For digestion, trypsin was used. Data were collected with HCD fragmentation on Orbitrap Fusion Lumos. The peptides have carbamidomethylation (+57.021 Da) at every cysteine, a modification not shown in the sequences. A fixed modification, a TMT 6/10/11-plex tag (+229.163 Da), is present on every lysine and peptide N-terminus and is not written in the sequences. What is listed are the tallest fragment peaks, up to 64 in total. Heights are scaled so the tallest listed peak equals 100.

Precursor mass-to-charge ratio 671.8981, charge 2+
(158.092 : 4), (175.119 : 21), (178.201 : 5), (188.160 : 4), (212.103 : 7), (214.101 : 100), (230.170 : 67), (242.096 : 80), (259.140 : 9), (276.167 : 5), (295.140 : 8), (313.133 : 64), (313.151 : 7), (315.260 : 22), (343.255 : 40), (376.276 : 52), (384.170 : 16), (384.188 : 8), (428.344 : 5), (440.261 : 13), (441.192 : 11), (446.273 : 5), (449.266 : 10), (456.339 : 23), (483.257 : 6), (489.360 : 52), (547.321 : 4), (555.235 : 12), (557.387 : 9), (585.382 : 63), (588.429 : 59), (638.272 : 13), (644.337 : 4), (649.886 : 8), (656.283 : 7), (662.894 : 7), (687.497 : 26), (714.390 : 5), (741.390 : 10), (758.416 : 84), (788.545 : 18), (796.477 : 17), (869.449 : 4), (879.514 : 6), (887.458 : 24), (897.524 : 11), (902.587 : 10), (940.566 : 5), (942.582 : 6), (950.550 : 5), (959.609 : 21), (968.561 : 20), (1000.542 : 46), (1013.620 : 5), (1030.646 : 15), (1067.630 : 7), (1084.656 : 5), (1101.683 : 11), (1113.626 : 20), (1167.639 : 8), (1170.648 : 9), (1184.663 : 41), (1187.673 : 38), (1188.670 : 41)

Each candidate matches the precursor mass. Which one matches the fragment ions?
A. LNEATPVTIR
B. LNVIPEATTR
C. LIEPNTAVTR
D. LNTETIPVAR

C - LIEPNTAVTR.

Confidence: 0.99
Peak labels: y7 (758.42); cleaved tag (230.17); b3 (585.38); y9 (1000.54); b1 (343.26); y8 (887.46); b2 (456.34); a1 (315.26); y1 (175.12); b7 (968.56); b5 (796.48); b6 (897.52); y7-NH3 (741.39); y2-NH3 (259.14); a3 (557.39); int(PNTA) (384.19); int(PNT-H2O) (295.14); b8 (1067.63); parent-H2O 2+ (662.89); int(PNT) (313.15); b6-H2O (879.51); int(PNTAV) (483.26); a2 (428.34); y4 (446.27); b7-H2O (950.55); y2 (276.17); a7 (940.57); y6-NH3 (644.34); y1-NH3 (158.09); y8-H2O (869.45); y5 (547.32)